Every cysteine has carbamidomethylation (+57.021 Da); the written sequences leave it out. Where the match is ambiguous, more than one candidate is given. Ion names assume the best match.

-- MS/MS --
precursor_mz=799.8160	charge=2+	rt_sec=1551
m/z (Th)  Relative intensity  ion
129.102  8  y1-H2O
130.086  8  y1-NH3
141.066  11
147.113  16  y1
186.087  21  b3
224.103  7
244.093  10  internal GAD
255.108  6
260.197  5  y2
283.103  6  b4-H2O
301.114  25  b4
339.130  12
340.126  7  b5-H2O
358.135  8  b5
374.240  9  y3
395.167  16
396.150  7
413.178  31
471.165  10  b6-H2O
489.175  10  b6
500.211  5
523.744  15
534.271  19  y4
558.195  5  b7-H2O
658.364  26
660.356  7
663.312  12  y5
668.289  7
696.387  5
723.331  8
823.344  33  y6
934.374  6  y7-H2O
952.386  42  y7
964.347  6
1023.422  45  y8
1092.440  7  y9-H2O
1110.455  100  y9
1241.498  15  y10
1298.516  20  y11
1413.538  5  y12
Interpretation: GGADGMSAECECNIK
Assignment confidence: 0.99
Modifications: only the fixed ones
Monoisotopic mass: 1597.6171 Da
Error: +0.2 ppm
Intensity explained: 73%
Species: Homo sapiens
Observed mass: 1597.617 Da

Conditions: The biological material was derived from Homo sapiens. The sample: material: serum antibodies; clinical group: pemphigus; extract: desmoglein affinity-purified (bound) fraction; method: LC-MS/MS, Q Exactive Plus. MS/MS fragmentation: HCD.